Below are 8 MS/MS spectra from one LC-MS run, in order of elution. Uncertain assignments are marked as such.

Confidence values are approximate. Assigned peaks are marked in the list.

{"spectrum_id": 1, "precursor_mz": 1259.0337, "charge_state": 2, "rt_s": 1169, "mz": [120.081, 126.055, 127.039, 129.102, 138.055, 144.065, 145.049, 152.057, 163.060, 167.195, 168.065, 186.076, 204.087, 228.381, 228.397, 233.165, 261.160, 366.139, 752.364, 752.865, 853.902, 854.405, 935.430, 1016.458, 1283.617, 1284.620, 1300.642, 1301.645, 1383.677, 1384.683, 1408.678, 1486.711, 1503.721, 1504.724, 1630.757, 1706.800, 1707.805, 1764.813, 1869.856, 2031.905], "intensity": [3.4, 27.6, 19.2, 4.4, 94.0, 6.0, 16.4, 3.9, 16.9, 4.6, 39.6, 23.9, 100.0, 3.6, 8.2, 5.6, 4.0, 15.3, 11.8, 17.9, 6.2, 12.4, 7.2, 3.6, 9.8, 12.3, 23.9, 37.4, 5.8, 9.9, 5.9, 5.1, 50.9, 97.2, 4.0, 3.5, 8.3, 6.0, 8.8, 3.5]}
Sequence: unidentified

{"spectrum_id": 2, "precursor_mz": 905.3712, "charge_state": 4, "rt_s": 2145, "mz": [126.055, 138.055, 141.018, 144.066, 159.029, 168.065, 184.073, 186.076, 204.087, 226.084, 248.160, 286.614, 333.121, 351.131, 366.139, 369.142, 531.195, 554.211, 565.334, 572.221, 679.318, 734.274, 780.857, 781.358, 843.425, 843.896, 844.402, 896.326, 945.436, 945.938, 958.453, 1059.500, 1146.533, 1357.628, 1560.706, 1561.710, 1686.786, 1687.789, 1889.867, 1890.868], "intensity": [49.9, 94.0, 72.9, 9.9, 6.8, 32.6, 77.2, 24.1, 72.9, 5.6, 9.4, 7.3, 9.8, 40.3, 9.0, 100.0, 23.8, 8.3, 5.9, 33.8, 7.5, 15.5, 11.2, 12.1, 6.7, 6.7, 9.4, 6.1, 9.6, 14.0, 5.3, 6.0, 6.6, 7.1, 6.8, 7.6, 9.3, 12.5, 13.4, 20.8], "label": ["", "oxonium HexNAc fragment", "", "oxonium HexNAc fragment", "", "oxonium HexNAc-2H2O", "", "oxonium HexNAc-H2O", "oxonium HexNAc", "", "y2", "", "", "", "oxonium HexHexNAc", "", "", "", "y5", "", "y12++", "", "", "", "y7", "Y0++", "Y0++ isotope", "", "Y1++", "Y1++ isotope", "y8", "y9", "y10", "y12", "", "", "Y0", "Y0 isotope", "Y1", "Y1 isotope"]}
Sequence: LTDPN[+1930.6923]STDYDFAVTK isolated at M+1 (very likely, 90%)
Formula: C148H233N21O82
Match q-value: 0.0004
Source protein: Facilitated trehalose transporter Tret1 isoform X1 (LOC118272416, A0A9R0D8W4)
Order not shown by the fragments: L1-D3, P4-N5, Y9-D10, F11-V13, T14-K15

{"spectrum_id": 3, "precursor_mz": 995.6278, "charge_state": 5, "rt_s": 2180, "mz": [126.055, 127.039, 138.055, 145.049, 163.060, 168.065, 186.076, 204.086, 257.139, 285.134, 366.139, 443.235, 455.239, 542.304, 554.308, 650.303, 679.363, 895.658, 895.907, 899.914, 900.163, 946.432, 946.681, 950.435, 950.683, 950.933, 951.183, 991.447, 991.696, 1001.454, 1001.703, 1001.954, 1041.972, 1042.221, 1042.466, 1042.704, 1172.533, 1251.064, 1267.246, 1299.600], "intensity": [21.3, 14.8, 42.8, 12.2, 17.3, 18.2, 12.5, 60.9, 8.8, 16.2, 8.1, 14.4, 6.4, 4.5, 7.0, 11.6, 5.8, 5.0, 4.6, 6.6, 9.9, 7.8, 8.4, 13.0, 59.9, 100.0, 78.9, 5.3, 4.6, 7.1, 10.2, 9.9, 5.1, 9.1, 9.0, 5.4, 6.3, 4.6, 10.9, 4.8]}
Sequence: no confident match

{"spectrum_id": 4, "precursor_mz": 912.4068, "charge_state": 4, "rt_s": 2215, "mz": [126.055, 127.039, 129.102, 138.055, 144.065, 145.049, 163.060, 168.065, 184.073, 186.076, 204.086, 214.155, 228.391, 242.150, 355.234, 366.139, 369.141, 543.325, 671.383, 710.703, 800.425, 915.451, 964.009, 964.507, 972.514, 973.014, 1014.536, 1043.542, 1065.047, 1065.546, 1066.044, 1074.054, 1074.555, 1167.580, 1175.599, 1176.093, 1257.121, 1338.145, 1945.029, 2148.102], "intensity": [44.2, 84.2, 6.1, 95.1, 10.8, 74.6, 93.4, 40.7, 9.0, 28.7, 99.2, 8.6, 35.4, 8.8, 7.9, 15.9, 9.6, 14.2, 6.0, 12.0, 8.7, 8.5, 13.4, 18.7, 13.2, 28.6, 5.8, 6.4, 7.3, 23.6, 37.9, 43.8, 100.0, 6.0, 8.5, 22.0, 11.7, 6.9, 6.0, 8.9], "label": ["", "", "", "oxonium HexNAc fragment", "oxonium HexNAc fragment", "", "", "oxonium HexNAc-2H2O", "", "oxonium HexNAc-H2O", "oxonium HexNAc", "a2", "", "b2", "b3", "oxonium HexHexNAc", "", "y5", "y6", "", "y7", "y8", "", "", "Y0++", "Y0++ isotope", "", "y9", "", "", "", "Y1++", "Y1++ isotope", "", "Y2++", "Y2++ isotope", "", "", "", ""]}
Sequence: QLLVN[+1702.5813]TTMKDEQPLTGR (very likely, 90%)
Formula: C146H248N26O78S
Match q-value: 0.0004
Order not shown by the fragments: Q1-L2, V4-M8, P13-R17

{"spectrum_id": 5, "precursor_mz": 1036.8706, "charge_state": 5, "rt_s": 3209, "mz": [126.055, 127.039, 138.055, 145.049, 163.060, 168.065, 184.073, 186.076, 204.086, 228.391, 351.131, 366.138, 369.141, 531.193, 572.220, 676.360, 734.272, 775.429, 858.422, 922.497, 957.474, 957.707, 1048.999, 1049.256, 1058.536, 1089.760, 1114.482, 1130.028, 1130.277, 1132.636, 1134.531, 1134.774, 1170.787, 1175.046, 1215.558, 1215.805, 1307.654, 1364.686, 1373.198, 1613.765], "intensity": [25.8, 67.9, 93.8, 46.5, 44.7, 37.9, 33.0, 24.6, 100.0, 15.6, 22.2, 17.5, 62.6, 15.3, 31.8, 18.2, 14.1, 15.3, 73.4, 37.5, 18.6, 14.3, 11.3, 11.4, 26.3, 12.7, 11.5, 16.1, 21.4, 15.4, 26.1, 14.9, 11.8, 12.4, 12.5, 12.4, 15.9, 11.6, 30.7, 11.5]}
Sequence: unknown

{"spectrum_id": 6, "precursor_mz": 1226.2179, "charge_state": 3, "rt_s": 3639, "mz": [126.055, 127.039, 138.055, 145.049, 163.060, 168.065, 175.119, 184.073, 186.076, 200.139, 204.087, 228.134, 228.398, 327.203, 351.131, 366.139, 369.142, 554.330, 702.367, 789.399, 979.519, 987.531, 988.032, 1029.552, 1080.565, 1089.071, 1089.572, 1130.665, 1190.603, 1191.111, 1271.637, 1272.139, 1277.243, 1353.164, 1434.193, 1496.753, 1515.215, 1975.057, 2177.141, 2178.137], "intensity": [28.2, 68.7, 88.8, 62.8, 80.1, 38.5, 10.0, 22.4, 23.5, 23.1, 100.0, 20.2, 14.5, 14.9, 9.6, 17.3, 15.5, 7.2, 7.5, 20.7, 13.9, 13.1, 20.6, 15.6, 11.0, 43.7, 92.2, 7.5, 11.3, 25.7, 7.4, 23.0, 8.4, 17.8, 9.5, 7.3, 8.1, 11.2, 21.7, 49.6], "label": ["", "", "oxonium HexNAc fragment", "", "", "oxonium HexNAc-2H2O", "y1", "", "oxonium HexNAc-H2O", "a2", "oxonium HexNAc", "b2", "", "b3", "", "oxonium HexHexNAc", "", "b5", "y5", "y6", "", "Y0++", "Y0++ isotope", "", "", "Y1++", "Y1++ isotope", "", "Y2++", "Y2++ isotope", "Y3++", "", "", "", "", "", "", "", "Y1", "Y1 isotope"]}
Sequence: NLVNLQYLN[+1702.5813]ISHNYIR (very likely, 90%)
Formula: C153H246N28O75
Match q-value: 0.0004
Order not shown by the fragments: N1-L2, N4-L5, Q6-I10, H12-I15

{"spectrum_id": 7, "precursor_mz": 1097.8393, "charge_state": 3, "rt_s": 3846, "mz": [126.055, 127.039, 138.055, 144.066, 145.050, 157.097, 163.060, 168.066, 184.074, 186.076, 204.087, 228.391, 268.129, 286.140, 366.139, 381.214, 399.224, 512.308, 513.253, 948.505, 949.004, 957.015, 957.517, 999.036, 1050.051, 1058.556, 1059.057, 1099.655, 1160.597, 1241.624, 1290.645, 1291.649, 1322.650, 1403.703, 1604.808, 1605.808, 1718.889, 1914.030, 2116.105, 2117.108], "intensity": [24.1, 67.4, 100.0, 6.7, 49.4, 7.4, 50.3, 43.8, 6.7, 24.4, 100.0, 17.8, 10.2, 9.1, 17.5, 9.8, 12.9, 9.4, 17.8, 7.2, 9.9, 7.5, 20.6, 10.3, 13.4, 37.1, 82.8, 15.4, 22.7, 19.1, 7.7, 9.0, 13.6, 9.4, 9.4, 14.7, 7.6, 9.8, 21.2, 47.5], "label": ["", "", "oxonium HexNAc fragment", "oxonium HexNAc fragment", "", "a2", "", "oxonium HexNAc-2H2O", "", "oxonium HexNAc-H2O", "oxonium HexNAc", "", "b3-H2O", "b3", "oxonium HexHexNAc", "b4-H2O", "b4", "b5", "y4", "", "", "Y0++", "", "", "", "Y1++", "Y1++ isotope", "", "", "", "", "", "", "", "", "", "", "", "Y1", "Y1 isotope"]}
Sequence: SPTLLSNLTFLNVSHNR, carrying an N-glycan of composition HexNAc2Hex6 (+1378.476 Da) at an undetermined site (very likely, 90%)

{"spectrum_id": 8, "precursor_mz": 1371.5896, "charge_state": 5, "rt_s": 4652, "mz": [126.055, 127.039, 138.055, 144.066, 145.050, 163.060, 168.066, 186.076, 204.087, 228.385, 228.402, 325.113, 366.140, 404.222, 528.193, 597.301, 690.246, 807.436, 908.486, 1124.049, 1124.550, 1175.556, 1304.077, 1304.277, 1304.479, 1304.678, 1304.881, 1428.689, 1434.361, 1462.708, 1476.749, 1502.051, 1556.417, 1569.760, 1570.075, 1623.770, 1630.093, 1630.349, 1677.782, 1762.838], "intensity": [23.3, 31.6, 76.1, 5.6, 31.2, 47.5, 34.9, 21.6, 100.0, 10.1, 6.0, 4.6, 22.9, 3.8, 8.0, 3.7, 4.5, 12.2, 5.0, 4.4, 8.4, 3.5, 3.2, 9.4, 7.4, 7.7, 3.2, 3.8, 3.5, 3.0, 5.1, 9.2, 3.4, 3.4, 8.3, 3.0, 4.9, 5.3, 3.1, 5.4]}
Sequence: no confident match

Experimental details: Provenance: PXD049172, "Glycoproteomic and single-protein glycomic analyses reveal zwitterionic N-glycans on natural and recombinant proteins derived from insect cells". The study's record names Spodoptera frugiperda and Trichoplusia ni. Sf9 cells grown 4 days in plain IPL-41 medium, lysed in urea, reduced, alkylated and trypsin-digested; C18-SPE cleanup, then IP-HILIC (TSK-Amide 80) glycopeptide fractionation; data-dependent nanoLC-ESI-MS/MS on an Orbitrap Exploris 480. Recorded for this sample: strain: Sf9; material: whole cell lysate; medium: IPL-41 medium without additives; time: 4 days; extract: tryptic glycopeptides, IP-HILIC enriched; fraction: IP-HILIC fraction 35. Proteins were cut into peptides with trypsin. The experiment used Orbitrap Exploris 480 as its mass spectrometer.